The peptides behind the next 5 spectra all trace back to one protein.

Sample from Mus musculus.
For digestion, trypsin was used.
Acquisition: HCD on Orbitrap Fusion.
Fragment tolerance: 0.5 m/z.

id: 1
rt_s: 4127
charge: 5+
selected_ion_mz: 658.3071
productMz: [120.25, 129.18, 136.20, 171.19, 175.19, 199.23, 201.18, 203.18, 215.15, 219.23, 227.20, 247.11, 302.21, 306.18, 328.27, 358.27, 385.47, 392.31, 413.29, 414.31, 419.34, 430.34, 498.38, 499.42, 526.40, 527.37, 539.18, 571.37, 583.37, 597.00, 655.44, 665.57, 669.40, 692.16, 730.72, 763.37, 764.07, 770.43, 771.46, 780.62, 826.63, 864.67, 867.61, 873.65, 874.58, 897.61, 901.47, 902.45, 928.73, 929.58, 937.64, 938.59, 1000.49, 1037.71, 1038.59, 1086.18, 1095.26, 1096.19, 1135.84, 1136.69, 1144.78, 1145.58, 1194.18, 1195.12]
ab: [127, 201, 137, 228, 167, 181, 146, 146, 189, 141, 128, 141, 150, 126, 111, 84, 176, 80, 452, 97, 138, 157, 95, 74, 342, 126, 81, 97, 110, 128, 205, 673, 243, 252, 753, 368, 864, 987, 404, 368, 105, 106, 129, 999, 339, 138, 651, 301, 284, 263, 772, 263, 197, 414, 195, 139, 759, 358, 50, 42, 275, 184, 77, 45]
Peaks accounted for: y1 = 175.19, y2 = 306.18, y3 = 419.34, y9++ = 597.00, y10++ = 665.57, y12++ = 780.62, y13++ = 873.65, y14++ = 937.64, y16++ = 1037.71, y16+++ = 692.16, y17++ = 1095.26, y17+++ = 730.72, y18++ = 1144.78, y19++ = 1194.18, b3 = 413.29, b4 = 526.40, b5 = 655.44, b5++ = 328.27, b6 = 770.43, b7 = 901.47, b8 = 1000.49, y17-H2O++ = 1086.18, y18-H2O++ = 1135.84, a1 = 129.18, a4 = 498.38, b3 isotope = 414.31, b4 isotope = 527.37, b6 isotope = 771.46, b7 isotope = 902.45
ID: RQQLEDMVVDSLQWDDHREETEELMR
Conf.: 99%
Other candidates: none in contention

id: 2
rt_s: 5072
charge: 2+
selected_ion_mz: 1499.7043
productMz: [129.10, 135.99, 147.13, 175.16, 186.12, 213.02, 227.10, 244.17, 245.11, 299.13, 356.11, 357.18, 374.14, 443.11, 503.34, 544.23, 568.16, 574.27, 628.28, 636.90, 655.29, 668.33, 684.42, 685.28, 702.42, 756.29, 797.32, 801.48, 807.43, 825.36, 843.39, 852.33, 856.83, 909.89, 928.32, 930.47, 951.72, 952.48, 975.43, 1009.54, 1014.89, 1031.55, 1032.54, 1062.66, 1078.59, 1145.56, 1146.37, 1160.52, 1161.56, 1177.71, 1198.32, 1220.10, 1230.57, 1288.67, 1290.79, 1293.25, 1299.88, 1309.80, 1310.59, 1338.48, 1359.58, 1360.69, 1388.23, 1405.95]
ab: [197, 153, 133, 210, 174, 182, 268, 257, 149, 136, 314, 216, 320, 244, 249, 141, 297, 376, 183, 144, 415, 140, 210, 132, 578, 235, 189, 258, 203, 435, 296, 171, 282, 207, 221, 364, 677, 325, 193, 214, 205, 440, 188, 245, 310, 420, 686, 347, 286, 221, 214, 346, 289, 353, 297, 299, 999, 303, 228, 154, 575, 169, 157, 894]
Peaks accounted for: y1 = 147.13, y3 = 374.14, y4 = 503.34, y5 = 574.27, y6 = 702.42, y7 = 801.48, y8 = 930.47, y9 = 1031.55, y10 = 1160.52, y11 = 1288.67, y12 = 1359.58, y19++ = 1078.59, y23++ = 1299.88, y25++ = 1405.95, b7 = 756.29, b8 = 843.39, y1-H2O = 129.10, y3-H2O = 356.11, y6-H2O = 684.42, y21-H2O++ = 1177.71, y23-H2O++ = 1290.79, b8-H2O = 825.36, y9 isotope = 1032.54, y10 isotope = 1161.56, y12 isotope = 1360.69
ID: STPDPEESPQELTDLAQETEVQAENIK
Conf.: 99%
Other candidates: none in contention

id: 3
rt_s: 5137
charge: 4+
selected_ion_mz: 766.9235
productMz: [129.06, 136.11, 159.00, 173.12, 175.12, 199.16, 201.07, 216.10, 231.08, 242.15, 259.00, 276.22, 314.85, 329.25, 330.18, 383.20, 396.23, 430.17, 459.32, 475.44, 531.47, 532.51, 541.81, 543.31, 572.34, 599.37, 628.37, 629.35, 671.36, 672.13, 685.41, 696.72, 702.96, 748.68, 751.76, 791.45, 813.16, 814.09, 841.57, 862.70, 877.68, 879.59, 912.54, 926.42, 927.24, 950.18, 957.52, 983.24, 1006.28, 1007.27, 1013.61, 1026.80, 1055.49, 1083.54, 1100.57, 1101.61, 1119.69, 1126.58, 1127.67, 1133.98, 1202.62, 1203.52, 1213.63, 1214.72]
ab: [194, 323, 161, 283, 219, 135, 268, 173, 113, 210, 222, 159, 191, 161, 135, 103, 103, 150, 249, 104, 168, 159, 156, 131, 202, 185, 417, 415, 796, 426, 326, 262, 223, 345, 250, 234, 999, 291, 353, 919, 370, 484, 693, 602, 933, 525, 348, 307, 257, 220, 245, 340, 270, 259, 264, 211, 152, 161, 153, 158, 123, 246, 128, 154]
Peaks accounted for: y1 = 175.12, y4 = 459.32, y5 = 572.34, y6 = 685.41, y10 = 1126.58, y13++ = 748.68, y14++ = 813.16, y15++ = 862.70, y16++ = 926.42, y17++ = 983.24, y18++ = 1026.80, y20++ = 1119.69, b3 = 383.20, b5 = 599.37, b9 = 1013.61, b10 = 1100.57, b11 = 1213.63, b12++ = 671.36, b20++ = 1133.98, b10-NH3 = 1083.54, a1 = 129.06, a2 = 242.15, b10 isotope = 1101.61
ID: RLLSELDDASLQVENVREQAIILVNAR
Conf.: 99%
Other candidates: none in contention

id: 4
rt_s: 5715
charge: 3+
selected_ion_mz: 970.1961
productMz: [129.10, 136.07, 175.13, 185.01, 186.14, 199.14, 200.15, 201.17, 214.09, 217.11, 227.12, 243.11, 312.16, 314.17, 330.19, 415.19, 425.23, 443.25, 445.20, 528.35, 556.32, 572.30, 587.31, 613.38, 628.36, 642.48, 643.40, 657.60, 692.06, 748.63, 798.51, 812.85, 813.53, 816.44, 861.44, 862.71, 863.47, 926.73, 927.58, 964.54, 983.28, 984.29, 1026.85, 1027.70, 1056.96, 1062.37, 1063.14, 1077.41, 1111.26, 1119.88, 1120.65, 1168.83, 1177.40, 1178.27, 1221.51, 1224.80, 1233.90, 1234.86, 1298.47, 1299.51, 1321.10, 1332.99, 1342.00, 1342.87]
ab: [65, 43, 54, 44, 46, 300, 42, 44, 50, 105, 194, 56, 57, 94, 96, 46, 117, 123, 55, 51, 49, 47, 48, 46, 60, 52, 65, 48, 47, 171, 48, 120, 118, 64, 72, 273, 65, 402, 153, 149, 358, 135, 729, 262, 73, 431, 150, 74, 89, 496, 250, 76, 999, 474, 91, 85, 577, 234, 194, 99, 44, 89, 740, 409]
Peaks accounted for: y1 = 175.13, y5 = 572.30, y7 = 798.51, y13++ = 748.63, y14++ = 812.85, y15++ = 862.71, y16++ = 926.73, y17++ = 983.28, y18++ = 1026.85, y19++ = 1062.37, y20++ = 1119.88, y21++ = 1177.40, y22++ = 1233.90, y23++ = 1298.47, y24++ = 1342.00, b2 = 227.12, b3 = 314.17, b4 = 443.25, b5 = 556.32, y22-H2O++ = 1224.80, b4-H2O = 425.23, a2 = 199.14, a5 = 528.35, precursor-H2O+++ = 964.54
ID: LLSELDDASLQVENVREQAIILVNAR
Conf.: 99%
Other candidates: none in contention

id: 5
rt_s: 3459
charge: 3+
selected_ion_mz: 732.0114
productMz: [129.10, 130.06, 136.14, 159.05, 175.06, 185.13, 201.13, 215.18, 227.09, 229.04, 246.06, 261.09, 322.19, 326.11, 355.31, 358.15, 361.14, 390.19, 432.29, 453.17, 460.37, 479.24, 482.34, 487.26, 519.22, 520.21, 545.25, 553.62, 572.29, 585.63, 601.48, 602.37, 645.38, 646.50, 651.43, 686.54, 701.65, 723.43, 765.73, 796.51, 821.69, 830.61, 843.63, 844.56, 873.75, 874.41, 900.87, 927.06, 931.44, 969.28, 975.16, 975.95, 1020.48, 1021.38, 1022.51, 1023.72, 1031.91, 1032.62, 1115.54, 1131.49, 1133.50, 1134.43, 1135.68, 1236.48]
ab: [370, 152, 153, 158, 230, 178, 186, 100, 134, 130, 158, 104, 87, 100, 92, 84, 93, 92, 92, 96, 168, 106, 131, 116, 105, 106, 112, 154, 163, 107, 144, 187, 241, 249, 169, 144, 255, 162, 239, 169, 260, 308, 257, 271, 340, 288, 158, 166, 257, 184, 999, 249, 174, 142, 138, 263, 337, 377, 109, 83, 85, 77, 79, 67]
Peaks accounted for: y1 = 175.06, y5 = 602.37, y11++ = 701.65, y13++ = 830.61, y14++ = 873.75, y15++ = 931.44, y16++ = 975.16, y17++ = 1031.91, b2 = 246.06, b10 = 1135.68, b11++ = 646.50, b2-NH3 = 229.04, imm W = 159.05
ID: MNSDSEELTQRWDSLVQR
Conf.: 99%
Other candidates: none in contention

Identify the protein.
Utrophin (Utrn, E9Q6R7).